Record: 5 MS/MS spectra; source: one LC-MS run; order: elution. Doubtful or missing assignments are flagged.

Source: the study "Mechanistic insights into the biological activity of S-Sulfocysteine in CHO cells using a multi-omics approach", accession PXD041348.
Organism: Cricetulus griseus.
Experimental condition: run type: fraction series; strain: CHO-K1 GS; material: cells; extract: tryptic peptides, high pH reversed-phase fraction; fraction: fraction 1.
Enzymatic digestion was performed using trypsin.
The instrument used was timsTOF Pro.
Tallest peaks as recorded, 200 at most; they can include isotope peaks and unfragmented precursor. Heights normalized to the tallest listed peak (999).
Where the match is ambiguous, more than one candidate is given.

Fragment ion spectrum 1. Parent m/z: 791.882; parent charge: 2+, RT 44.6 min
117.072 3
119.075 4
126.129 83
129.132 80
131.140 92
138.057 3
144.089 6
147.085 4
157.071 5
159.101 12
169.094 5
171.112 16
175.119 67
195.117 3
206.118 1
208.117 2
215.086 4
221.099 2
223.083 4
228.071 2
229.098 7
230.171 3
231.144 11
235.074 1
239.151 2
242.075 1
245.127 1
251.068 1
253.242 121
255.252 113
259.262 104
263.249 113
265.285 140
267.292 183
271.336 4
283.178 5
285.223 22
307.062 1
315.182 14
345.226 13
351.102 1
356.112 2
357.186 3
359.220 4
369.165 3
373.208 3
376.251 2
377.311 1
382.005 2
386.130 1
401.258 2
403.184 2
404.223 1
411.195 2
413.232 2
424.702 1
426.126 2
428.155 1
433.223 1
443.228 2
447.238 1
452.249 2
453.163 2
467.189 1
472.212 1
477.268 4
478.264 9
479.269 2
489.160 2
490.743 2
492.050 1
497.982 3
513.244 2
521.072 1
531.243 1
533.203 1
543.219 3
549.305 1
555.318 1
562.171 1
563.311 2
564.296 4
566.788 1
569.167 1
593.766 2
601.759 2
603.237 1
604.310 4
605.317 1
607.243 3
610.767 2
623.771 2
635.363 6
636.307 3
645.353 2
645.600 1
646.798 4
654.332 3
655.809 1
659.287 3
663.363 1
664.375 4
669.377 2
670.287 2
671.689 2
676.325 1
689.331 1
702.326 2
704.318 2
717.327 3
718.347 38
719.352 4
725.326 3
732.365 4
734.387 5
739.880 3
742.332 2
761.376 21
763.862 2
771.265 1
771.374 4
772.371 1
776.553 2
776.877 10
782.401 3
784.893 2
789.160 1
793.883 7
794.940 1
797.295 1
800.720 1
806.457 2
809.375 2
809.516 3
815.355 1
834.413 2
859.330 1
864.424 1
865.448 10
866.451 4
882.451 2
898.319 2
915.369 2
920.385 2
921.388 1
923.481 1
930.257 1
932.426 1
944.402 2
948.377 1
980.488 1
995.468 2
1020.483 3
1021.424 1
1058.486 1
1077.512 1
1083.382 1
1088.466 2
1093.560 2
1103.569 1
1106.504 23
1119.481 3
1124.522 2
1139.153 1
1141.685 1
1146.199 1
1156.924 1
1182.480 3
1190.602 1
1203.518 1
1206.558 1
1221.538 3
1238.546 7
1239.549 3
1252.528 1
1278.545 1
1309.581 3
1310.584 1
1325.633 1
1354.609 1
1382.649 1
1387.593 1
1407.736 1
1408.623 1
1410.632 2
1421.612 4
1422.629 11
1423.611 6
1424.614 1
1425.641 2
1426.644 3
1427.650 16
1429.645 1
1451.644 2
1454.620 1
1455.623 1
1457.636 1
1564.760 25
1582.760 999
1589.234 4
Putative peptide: [+304.2071]-GDSVSDNGSDAVR (90%)
Formula: C56[13C]7H104N18[15N]2O27 | Monoisotopic mass: 1581.7555 Da | Explained intensity: 53% | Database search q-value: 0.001 | Neutral mass: 1581.749 Da | Residues the ladder does not order: S5-D6, G8-D10
Matched peaks: 1582.760 parent, 131.140 reporter ion, 126.129 reporter ion, 129.132 reporter ion, 175.119 y1, 718.347 y7, 1106.504 y11, 345.226 y3, 1238.546 b10, 477.268 b2, 564.296 b3, 719.352 y7 13C, 604.310 y6, 1239.549 b10 13C, 1309.581 b11, 1221.538 y12, 443.228 y4-NH3, 645.353 b4-H2O, 605.317 y6 13C, 663.363 b4, 1310.584 b11 13C, 1203.518 y12-H2O, 1408.623 b12, 815.355 y8-H2O

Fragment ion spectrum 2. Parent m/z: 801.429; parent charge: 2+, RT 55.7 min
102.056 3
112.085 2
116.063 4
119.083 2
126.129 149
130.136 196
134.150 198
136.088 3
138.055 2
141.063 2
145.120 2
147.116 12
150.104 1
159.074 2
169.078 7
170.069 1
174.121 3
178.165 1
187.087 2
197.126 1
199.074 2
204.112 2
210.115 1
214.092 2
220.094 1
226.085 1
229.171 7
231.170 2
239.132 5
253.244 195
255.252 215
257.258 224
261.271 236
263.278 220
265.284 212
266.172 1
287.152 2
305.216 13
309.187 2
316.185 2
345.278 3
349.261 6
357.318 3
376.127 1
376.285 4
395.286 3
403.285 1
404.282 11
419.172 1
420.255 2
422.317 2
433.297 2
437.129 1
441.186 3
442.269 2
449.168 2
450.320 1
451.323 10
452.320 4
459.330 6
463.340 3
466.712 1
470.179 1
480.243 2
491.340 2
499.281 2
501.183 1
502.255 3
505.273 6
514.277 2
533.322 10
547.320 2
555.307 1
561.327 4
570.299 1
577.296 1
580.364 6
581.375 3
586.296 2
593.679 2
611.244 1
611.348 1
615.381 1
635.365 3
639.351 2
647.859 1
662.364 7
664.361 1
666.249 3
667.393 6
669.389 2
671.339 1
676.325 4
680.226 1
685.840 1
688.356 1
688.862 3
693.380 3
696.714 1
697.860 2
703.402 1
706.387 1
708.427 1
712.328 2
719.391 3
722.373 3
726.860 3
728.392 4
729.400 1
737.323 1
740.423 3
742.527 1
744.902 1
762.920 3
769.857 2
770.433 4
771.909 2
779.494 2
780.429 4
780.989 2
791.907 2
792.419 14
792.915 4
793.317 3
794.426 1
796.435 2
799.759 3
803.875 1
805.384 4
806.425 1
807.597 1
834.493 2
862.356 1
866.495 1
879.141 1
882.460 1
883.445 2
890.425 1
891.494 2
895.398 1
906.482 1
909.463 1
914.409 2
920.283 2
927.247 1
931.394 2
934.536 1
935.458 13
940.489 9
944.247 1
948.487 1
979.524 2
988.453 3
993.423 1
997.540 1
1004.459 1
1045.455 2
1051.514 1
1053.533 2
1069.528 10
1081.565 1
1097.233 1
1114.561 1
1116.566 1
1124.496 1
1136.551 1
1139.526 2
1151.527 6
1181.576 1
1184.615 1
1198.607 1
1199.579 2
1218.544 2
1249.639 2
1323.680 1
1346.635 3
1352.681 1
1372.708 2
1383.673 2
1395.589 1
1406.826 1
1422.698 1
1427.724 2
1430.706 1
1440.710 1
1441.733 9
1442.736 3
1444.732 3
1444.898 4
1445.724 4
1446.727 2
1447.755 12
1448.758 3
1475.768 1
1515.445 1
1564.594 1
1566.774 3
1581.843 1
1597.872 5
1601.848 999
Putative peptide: [+304.2071]-VEEGSESEK[+304.2071] (90%)
Formula: C55[13C]14H114N12[15N]4O26 | Monoisotopic mass: 1600.8441 Da | Explained intensity: 50% | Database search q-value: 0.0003 | Neutral mass: 1600.843 Da | Residues the ladder does not order: none
Matched peaks: 1601.848 parent, 134.150 reporter ion, 130.136 reporter ion, 126.129 reporter ion, 792.419 parent-H2O^2+, 935.458 b6, 305.216 tag ion, 404.282 b1, 1069.528 y7, 451.323 y1, 533.322 b2, 940.489 y6, 662.364 b3, 580.364 y2, 667.393 y3, 1151.527 b8, 792.915 parent-H2O^2+ 13C, 376.285 a1, 719.391 b4, 102.056 immonium E, 796.435 y4, 806.425 b5, 1051.514 y7-H2O

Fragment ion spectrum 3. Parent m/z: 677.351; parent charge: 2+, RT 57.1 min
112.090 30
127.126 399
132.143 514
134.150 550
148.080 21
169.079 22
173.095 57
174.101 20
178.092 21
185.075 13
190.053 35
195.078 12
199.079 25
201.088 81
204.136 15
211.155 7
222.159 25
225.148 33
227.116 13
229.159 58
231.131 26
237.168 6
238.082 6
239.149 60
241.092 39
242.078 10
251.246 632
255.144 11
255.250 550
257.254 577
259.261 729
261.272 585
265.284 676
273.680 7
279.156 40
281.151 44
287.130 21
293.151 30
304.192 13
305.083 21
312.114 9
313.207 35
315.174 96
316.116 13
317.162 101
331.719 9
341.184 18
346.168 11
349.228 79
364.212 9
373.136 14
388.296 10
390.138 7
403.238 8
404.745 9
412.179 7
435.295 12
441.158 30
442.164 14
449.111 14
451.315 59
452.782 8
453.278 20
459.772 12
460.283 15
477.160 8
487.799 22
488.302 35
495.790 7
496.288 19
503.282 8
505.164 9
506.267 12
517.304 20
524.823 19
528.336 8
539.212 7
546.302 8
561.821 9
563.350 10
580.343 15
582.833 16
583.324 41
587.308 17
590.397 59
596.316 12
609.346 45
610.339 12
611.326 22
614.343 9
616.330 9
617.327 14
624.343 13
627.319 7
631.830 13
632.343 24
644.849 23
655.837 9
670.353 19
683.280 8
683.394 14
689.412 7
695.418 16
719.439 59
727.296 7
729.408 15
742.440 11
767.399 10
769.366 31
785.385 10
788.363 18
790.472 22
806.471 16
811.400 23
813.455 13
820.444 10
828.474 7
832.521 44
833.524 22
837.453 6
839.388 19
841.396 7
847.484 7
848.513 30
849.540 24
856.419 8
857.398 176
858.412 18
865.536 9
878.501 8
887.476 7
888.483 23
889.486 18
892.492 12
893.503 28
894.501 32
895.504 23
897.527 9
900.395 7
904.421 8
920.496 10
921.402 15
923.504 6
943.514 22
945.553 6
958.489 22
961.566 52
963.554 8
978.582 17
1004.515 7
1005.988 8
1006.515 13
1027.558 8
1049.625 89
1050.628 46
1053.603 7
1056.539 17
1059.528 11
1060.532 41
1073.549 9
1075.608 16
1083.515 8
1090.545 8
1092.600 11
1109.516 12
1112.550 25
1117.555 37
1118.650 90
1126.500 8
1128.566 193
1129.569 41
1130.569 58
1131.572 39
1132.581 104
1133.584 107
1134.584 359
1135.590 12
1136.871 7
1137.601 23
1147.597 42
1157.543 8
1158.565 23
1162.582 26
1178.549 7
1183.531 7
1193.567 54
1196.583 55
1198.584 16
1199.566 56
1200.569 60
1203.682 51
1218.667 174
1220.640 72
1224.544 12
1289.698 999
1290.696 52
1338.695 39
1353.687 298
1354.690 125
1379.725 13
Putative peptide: [+42.0106]-M[+15.9949]DAELERK[+304.2071] (90%)
Formula: C50[13C]7H97N13[15N]2O20S | Monoisotopic mass: 1352.6931 Da | Explained intensity: 18% | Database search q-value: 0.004 | Neutral mass: 1352.687 Da | Residues the ladder does not order: L5-R7
Matched peaks: 134.150 reporter ion, 132.143 reporter ion, 127.126 reporter ion, 1049.625 y6, 719.439 y3-NH3, 590.397 y2-NH3, 451.315 y1, 961.566 y5-NH3, 1050.628 y6 13C, 832.521 y4-NH3, 190.053 b1, 441.158 b4-CH4SO, 849.540 y4, 833.524 y4-NH3 13C, 305.083 b2, 839.388 b7-CH4SO, 978.582 y5, 582.833 y7^2+, 442.164 b4-CH4SO 13C, 505.164 b4

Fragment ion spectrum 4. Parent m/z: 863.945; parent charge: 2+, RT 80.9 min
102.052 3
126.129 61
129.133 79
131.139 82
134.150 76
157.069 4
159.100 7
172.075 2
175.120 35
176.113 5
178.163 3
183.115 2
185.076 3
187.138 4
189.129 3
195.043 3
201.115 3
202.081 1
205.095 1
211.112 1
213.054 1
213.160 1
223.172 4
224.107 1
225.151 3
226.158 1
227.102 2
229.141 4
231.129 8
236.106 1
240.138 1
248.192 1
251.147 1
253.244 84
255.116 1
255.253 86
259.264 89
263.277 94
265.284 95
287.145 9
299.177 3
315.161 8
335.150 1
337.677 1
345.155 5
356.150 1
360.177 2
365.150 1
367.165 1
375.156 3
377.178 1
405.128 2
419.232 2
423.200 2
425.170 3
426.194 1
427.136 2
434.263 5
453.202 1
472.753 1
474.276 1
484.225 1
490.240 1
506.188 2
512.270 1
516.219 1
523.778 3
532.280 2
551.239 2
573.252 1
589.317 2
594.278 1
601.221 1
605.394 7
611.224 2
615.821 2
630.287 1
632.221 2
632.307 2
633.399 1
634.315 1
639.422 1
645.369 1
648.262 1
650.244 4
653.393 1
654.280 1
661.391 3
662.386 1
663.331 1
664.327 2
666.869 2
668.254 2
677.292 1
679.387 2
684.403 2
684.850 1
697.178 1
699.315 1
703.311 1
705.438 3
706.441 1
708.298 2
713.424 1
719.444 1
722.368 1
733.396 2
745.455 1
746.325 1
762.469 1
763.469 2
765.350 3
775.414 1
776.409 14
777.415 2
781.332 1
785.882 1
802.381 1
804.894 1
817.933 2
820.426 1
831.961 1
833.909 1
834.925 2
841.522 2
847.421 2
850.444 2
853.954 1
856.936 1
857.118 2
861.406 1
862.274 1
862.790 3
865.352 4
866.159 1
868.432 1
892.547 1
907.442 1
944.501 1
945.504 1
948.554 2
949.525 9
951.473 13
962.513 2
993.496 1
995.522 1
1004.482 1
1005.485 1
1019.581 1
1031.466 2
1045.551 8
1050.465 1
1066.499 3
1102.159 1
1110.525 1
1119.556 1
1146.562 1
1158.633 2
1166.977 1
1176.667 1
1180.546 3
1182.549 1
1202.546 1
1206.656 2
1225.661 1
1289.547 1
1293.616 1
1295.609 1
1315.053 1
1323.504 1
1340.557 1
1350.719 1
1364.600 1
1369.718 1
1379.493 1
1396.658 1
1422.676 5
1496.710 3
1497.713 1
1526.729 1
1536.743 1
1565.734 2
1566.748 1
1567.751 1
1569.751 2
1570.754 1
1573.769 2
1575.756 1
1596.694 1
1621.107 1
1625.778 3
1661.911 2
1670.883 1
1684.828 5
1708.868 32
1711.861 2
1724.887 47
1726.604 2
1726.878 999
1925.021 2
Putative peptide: [+304.2071]-ELNDSVTLSSSDR (60%); else something else (40%)
Neutral mass: 1725.875 Da
Matched peaks: 1726.878 parent, 131.139 reporter ion, 129.133 reporter ion, 134.150 reporter ion, 126.129 reporter ion, 175.120 y1, 776.409 b4, 951.473 y9, 1045.551 b7-H2O, 434.263 b1, 1180.546 y11, 1066.499 y10, 661.391 b3, 962.513 b6, 551.239 y5, 664.327 y6, 1158.633 b8-H2O, 847.421 y8-NH3, 777.415 b4 13C, 1350.719 b10, 377.178 y3, 1293.616 y12, 633.399 a3, 944.501 b6-H2O

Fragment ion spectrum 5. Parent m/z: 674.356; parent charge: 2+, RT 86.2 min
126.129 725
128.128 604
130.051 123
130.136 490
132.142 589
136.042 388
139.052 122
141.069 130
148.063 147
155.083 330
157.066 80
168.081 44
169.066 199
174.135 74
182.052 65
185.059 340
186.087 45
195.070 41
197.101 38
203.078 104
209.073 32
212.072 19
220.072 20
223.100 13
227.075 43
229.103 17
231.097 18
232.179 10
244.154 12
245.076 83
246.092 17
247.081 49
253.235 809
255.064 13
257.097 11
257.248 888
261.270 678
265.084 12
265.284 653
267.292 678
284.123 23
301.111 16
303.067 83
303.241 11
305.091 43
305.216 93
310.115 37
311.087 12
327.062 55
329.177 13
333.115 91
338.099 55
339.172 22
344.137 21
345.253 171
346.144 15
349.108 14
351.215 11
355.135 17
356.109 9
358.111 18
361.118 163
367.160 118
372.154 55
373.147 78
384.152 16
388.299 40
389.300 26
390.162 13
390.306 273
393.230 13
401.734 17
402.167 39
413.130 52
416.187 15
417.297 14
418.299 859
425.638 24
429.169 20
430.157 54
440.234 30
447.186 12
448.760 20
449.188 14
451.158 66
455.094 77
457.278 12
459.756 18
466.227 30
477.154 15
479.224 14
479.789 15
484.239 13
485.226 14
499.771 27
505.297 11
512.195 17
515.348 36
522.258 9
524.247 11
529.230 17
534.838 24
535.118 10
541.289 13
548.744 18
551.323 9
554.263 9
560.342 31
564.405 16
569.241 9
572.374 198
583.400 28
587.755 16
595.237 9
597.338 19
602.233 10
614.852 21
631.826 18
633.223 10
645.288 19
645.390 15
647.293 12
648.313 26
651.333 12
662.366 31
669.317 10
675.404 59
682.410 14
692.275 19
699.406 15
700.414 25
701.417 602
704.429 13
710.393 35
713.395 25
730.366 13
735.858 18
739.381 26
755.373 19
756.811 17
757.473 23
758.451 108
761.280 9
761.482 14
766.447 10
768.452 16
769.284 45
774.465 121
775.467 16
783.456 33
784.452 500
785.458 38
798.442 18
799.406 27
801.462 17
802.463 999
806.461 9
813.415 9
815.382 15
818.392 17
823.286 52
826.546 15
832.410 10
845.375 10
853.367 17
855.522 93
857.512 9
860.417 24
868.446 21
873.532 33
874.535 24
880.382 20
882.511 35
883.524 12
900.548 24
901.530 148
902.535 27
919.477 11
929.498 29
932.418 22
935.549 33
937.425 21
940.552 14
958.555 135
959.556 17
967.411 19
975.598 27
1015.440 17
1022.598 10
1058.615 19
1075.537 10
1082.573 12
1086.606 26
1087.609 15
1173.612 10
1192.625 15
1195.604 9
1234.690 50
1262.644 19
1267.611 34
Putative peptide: [+304.2071]-LPGETVGQNE (99%)
Formula: C51[13C]7H95N13[15N]2O21 | Monoisotopic mass: 1346.7002 Da | Explained intensity: 43% | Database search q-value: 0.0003 | Neutral mass: 1346.697 Da | Residues the ladder does not order: none
Matched peaks: 802.463 b5, 418.299 b1, 126.129 reporter ion, 128.128 reporter ion, 701.417 b4, 132.142 reporter ion, 784.452 b5-H2O, 130.136 reporter ion, 390.306 a1, 572.374 b3, 901.530 b6, 148.063 y1, 958.555 b7, 130.051 y1-H2O, 774.465 a5, 305.216 tag ion, 245.076 y2-NH3, 372.154 y3-H2O, 430.157 y4-NH3, 785.458 b5-H2O 13C, 515.348 b2, 873.532 a6, 902.535 b6 13C, 1086.606 b8, 874.535 a6 13C, 284.123 int(PGE), 429.169 y4-H2O, 1058.615 a8, 529.230 y5-NH3, 959.556 b7 13C, 775.467 a5 13C, 1087.609 b8 13C, 940.552 b7-H2O, 390.162 y3, 484.239 int(PGETV), 447.186 y4